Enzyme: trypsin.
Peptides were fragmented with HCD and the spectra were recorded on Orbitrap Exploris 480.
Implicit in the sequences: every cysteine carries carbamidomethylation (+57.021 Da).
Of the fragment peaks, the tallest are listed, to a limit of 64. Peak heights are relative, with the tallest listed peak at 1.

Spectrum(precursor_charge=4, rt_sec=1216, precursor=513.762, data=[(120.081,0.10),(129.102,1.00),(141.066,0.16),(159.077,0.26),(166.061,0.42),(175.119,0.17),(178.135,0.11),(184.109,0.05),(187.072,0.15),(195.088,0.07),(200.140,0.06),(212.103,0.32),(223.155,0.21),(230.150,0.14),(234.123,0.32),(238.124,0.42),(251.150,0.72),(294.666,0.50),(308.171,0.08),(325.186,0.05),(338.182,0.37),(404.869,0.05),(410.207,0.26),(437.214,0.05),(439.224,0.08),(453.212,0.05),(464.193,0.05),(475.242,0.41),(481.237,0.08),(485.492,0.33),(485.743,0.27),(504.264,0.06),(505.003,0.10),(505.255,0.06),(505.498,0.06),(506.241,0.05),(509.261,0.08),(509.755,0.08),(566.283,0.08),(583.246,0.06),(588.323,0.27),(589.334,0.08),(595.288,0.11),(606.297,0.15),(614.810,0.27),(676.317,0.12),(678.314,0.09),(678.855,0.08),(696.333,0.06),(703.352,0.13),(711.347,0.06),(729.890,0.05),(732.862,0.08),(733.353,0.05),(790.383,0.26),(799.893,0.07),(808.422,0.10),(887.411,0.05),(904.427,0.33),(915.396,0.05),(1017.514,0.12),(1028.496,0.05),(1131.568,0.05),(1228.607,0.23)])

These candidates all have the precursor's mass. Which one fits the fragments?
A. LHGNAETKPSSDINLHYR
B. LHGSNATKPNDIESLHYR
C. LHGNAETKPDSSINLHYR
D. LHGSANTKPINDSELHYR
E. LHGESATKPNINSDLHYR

E: LHGESATKPNINSDLHYR. In terms of matched b and y ions, the counts are 11 for A, 9 for B, 9 for C, 9 for D and 24 for E.

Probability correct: 99%
Ions assigned:
251.150 b2+
294.666 y4++
238.124 y3++
475.242 y3+
338.182 y2+
904.427 y7+
485.492 y17++++
212.103 int. PN
485.743 y17++++ M+1
614.810 y10++
588.323 y4+
790.383 y6+
159.077 int. SA
410.207 y10+++
1228.607 y10+
223.155 a2+
175.119 y1+
141.066 int. SA-H2O
606.297 y10-NH3++
187.072 int. GE
230.150 int. TK
703.352 y5+
1017.514 y8+
595.288 b6+
808.422 y14++
678.314 b7-H2O+
308.171 b3+
566.283 y9++
509.261 y8++
732.862 b14++
678.855 y11++
509.755 b10-NH3++
799.893 y14-NH3++
195.088 int. HG
696.333 b7+
325.186 int. PNI
1131.568 y9+
453.212 int. SDLH
506.241 b5-H2O+
184.109 int. PN-CO
887.411 y7-NH3+
437.214 b4+